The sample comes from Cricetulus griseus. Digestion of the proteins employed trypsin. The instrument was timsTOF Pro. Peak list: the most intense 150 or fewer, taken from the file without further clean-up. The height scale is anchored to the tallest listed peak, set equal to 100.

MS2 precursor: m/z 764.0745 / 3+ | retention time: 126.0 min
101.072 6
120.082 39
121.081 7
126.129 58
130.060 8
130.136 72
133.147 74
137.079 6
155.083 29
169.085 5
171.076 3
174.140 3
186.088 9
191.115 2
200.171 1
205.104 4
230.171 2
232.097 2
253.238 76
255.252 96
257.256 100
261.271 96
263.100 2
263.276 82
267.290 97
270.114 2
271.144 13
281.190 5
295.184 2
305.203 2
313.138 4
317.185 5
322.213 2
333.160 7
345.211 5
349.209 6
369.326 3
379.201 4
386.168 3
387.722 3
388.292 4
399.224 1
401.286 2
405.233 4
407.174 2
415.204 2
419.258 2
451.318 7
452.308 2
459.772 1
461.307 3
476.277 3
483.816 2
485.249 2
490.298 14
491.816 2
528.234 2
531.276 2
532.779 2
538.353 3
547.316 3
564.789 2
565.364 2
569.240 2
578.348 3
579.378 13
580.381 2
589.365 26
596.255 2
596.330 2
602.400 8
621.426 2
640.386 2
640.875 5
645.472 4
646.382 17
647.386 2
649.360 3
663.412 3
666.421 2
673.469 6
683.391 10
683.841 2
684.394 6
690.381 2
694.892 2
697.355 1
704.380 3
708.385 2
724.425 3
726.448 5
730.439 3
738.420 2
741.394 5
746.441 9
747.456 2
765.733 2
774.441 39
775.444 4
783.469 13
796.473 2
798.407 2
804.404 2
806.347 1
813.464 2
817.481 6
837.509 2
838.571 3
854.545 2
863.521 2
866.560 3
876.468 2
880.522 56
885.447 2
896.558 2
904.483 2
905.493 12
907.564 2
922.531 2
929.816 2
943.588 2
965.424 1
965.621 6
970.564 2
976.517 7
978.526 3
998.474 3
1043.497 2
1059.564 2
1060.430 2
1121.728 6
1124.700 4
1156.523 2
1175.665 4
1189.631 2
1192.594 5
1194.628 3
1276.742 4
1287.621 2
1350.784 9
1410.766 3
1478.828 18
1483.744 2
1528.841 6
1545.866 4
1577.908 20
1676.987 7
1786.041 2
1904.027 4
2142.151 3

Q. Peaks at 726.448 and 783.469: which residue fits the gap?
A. That is a gap of 57.021, so it matches glycine (G) (residue mass 57.021).

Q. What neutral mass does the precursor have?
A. Applying (m/z − 1.00728) × 3 yields 2289.202 Da.

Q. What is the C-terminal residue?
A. Lysine, K.

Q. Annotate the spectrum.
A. 101.072 Imm-Q, 120.082 Imm-F, 126.129 tag reporter, 130.136 tag reporter, 133.147 tag reporter, 419.258 b(1), 451.318 y(1), 476.277 y(6)++, 490.298 b(2), 579.378 y(2), 580.381 y(2) iso1, 589.365 b(3), 646.382 b(4), 647.386 b(4) iso1, 726.448 y(3), 774.441 b(5), 775.444 b(5) iso1, 783.469 y(4), 880.522 y(5), 905.493 b(6), 976.517 b(7), 1059.564 b(8)-H2O, 1192.594 b(9)

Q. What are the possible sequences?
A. [TMTpro]-NAVGQMATDFAPGFQK[TMTpro], firm, 99%

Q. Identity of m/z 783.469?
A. Ion y(4) is the peak at m/z 783.469: the last 4 residues (GFQK), charge 1+.